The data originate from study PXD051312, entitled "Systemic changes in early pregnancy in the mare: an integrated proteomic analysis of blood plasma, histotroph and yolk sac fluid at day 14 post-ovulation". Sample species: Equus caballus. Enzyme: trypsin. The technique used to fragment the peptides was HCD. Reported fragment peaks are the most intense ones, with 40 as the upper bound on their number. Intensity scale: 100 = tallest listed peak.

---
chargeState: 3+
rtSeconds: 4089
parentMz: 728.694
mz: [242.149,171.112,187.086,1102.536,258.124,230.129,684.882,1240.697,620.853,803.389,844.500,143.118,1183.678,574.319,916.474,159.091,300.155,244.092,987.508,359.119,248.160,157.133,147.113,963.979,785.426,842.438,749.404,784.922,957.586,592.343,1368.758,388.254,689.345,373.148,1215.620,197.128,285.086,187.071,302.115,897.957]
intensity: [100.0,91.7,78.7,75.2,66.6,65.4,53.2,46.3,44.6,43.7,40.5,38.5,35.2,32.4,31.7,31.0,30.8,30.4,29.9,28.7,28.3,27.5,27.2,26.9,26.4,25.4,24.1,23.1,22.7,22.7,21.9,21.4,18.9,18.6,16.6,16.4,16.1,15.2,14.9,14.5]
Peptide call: AWDQDAEGAGPELGLRAAQTK (0.99)
Molecular formula: C93H146N28O33
Calculated mass: 2183.0607 Da
Share of listed intensity explained: 55%
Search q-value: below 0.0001
Protein: Aldehyde dehydrogenase family 16 member A1 (ALDH16A1, A0A9L0TI87)
Residues: 798-818
Order not fixed by the main ion series: A1-W2, G8-A9, P11-E12, G14-Q19
Peak identities: y1 = 147.11 | immonium W = 159.09 | DA internal = 187.07 | a2 = 230.13 | DQ internal = 244.09 | y2 = 248.16 | b2 = 258.12 | ELG internal = 300.16 | WD internal = 302.12 | DQD internal = 359.12 | b3 = 373.15 | y11++ = 592.34 | y12++ = 620.85 | y14++ = 684.88 | y15++ = 749.40 | y16++ = 784.92 | y16++ 13C = 785.43 | y17++ = 842.44 | y8 = 844.50 | y18-NH3++ = 897.96 | y9 = 957.59 | y19++ = 963.98 | y11 = 1183.68 | y12 = 1240.70 | y14 = 1368.76
Another precursor seems to contribute: VAAIDALNDGELQK/2 at m/z 728.88, with b2 = 171.11 | b3 = 242.15 | y3 = 388.25 | y5 = 574.32 | y6 = 689.35 | y7 = 803.39 | y8 = 916.47 | y9 = 987.51 | y10 = 1102.54 | y11 = 1215.62